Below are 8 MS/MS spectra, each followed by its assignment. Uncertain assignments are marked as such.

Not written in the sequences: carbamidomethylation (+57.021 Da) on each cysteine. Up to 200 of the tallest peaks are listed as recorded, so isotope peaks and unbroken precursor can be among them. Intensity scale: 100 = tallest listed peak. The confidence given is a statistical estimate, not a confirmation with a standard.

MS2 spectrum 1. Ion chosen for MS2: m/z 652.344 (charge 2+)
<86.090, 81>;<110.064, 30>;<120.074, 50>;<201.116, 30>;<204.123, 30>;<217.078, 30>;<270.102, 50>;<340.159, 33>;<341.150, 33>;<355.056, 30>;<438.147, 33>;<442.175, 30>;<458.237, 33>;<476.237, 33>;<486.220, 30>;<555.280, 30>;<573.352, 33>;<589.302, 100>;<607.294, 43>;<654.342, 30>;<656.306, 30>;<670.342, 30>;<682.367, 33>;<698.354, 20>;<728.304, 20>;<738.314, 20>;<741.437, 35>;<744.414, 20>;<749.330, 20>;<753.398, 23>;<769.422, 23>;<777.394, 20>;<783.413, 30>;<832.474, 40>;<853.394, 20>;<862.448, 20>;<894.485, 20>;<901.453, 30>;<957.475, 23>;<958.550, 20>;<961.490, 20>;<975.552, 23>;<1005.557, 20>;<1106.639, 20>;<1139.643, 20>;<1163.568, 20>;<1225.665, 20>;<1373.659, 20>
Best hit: unknown
Precursor neutral mass: 1302.673 Da

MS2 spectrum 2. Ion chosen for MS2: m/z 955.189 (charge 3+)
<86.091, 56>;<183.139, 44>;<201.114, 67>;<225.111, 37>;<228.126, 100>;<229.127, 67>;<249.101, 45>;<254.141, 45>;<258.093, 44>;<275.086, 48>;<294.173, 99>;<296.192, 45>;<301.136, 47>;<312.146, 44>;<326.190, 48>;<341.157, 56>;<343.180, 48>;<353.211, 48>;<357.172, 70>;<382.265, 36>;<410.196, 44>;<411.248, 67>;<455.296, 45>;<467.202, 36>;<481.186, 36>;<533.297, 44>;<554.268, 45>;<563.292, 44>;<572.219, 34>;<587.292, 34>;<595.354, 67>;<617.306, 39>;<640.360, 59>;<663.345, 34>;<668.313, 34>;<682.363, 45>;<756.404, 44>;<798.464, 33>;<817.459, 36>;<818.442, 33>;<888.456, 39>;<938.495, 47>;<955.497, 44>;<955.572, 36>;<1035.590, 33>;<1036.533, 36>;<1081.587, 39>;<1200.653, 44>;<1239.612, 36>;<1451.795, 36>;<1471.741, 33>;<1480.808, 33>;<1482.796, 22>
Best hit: unidentified
Precursor neutral mass: 2862.545 Da

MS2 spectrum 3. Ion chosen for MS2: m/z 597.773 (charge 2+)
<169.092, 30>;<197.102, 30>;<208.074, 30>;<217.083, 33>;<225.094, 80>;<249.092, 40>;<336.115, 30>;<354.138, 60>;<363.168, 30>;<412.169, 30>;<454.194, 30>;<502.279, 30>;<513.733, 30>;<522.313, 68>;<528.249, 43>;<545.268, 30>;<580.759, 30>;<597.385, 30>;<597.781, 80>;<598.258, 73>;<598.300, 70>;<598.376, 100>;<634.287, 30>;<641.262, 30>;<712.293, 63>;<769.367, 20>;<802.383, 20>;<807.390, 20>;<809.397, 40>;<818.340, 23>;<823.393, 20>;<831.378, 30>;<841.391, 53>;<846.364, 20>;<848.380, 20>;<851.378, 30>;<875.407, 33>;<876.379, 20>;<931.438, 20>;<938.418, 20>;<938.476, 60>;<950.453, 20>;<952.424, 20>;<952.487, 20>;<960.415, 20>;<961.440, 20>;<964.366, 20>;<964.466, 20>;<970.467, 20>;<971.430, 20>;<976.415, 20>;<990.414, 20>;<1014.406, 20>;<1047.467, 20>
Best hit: unknown
Precursor neutral mass: 1193.531 Da

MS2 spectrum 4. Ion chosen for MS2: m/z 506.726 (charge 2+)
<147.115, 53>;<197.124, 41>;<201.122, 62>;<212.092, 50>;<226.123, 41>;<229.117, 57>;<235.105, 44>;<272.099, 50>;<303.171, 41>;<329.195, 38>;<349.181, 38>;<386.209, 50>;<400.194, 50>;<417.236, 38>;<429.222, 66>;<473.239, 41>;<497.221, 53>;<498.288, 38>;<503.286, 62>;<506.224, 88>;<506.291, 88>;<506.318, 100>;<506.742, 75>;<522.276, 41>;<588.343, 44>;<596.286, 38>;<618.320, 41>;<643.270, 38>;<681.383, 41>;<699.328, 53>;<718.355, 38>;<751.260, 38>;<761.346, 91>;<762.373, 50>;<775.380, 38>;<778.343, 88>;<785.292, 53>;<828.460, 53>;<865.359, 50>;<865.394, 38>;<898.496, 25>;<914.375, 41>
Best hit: FSCDVAEGK 75%
Precursor neutral mass: 1011.437 Da
Peak annotations: 147.115 (y1), 503.286 (y5), 618.320 (y6), 778.343 (y7), 865.359 (y8), 235.105 (b2), 386.209 (y4-H2O)

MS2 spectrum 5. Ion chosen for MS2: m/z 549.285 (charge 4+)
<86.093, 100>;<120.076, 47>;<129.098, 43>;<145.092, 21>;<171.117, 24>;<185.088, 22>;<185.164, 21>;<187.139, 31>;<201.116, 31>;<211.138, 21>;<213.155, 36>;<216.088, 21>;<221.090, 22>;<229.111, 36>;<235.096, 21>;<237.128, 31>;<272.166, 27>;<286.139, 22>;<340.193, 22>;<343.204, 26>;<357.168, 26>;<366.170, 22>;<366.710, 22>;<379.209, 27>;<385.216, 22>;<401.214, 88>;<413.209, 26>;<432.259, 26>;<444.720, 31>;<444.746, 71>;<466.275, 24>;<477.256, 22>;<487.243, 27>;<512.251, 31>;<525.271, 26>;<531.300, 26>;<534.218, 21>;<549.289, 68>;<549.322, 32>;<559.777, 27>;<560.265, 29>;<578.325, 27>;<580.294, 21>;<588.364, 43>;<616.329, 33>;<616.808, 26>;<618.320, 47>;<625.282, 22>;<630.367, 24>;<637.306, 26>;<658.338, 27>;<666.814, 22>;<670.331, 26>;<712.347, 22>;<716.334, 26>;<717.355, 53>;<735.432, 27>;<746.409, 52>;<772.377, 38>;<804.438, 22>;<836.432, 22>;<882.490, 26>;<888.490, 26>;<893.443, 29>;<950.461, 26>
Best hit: none found
Precursor neutral mass: 2193.111 Da

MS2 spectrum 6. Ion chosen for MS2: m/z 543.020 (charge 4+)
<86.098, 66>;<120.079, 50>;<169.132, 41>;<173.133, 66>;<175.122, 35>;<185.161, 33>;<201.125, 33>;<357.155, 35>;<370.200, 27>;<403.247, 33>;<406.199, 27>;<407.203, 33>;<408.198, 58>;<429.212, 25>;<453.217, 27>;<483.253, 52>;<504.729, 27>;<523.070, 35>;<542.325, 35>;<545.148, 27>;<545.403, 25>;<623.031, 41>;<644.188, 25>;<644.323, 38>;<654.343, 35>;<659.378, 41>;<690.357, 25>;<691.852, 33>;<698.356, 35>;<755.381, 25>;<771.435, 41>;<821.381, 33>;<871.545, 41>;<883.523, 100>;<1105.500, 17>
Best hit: no confident match
Precursor neutral mass: 2168.051 Da

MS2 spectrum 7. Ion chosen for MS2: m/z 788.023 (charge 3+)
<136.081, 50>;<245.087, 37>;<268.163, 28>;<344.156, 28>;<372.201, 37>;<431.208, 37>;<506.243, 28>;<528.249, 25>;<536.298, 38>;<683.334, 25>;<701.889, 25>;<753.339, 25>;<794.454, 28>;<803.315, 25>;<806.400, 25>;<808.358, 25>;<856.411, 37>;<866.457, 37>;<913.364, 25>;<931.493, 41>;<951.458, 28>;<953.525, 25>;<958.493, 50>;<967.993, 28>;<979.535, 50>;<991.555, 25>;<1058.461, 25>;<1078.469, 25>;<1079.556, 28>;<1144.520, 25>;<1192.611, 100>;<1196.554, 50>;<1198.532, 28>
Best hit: no reliable match
Precursor neutral mass: 2361.047 Da

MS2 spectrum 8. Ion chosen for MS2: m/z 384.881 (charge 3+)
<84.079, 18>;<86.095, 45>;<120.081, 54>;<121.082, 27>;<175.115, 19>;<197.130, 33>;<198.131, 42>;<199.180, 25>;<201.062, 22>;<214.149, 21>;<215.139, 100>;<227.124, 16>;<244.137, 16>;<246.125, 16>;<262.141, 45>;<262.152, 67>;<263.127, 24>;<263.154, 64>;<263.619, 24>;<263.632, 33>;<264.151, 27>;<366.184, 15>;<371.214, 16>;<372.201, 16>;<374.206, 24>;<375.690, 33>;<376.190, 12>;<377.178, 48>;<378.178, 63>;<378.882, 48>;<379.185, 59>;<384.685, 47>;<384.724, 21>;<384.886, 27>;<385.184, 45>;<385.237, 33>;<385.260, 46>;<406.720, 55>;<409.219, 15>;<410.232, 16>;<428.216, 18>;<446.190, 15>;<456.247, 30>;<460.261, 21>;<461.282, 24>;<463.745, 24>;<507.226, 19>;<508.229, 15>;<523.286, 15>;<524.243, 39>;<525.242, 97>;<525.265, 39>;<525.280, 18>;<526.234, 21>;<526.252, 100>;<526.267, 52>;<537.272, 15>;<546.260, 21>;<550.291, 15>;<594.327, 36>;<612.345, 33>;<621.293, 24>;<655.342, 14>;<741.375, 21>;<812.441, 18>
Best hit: no reliable match
Precursor neutral mass: 1151.621 Da

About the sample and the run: The sample material stems from Homo sapiens. Protein digestion was performed with trypsin. Measurements were performed with TripleTOF 5600 as the instrument.